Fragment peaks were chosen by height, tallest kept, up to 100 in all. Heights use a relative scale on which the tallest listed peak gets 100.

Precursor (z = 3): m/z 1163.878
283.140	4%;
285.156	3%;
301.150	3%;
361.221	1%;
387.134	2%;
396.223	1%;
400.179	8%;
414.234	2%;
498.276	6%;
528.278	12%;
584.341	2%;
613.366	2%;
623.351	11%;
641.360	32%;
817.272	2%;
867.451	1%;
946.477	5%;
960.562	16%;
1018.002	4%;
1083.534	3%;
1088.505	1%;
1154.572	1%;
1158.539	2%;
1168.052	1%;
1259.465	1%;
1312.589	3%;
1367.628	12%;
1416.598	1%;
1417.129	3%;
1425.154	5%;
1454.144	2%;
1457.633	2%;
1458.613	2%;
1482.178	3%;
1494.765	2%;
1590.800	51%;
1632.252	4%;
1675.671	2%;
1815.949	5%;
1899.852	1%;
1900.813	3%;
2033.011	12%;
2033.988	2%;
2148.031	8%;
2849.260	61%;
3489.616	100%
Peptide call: (cam)-AVGDKLPEC(cam)EADDGC(cam)PKPPEIAHGYVEHSVR
Assignment confidence: 0.40
Runners-up: another sequence or form (confidence 0.60)
Fragment ions: 3489.616 precursor+, 2849.260 y25+, 1590.800 y14+, 641.360 b6+, 2033.011 y18+, 528.278 b5+, 623.351 b6-H2O+, 400.179 b4+, 2148.031 y19+, 498.276 y4+, 1815.949 y16+, 1425.154 y25++, 946.477 y8+, 301.150 int(GDK), 1083.534 y9+, 285.156 b3+, 1158.539 y21-H2O++, 387.134 int(PEC(cam)), 613.366 a6+, 414.234 int(GDKL), 1457.633 b13+, 1416.598 y25-NH3++, 1899.852 b17+, 1154.572 y10+, 361.221 y3+, 867.451 b8+

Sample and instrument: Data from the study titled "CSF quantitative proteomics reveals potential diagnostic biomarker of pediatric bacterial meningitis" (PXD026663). The biological material was derived from Homo sapiens. Sample details: material: cerebrospinal fluid. The digest was prepared with trypsin. Run on Q Exactive. Fragment peaks have been charge-reduced to 1+ wherever their charge could be determined.